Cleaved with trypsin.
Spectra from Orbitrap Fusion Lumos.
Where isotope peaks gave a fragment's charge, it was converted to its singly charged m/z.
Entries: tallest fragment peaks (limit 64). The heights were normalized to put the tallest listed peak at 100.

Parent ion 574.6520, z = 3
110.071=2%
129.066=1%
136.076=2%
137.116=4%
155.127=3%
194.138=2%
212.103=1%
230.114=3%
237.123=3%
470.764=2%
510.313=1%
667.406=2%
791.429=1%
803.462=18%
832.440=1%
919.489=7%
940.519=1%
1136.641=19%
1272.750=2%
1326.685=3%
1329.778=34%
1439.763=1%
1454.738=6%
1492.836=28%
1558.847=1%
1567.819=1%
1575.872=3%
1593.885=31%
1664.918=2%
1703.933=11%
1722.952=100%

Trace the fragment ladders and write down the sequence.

Since the precursor at m/z 574.6520 has charge 3+, its neutral mass is 1720.934 Da.

The y ions, taken from the C-terminus, build up from water plus a proton (19.018):
y1 155.127: +136.109 = K(+8.01)
y? 510.313: +355.186 = an open gap
y? 803.462: +293.149 = possibly H + R
y? 940.519: +137.057 = H
y? 1136.641: +196.122 = possibly P + V
y? 1272.750: +136.109 = K(+8.01)
y? 1329.778: +57.028 = G
y? 1492.836: +163.058 = Y
y? 1593.885: +101.049 = T
y? 1664.918: +71.033 = A
Difference between MH+ and the last y ion: 57.02 = G

b series, read from the N-terminus, starting from a proton (1.007):
b? 129.066: +128.059 = possibly Q, or A + G
b? 230.114: +101.048 = T
b? 919.489: +689.375 = an open gap
b? 1326.685: +407.196 = an open gap
b? 1454.738: +128.053 = Q
b? 1567.819: +113.081 = L/I
Going from the last b ion to the whole peptide (MH+ minus water): 136.11 = K(+8.01)

From b 1326.685, y 510.313 and the neutral mass: 114.05 = N

Sequence with mass gaps: GATYGK(+8)<gap 196.122>H<gap 293.149>NQLK(+8). L is written for L/I.

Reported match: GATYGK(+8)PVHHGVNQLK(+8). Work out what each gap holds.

PV weighs 196.121, for the gap of 196.122.
HGV weighs 293.149, for the gap of 293.149.
Peptide mass: 1720.934 Da (calculated).

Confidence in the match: 0.99
Identified fragments:
- 110.071: Imm-H
- 129.066: b2
- 136.076: Imm-Y
- 137.116: y1-H2O
- 155.127: y1
- 194.138: int(GK(+8))
- 212.103: b3-H2O
- 230.114: b3
- 470.764: y8^2
- 510.313: y4
- 803.462: y7
- 919.489: b9
- 940.519: y8
- 1136.641: y10
- 1272.750: y11
- 1326.685: b13
- 1329.778: y12
- 1454.738: b14
- 1492.836: y13
- 1567.819: b15
- 1575.872: y14-H2O
- 1593.885: y14
- 1664.918: y15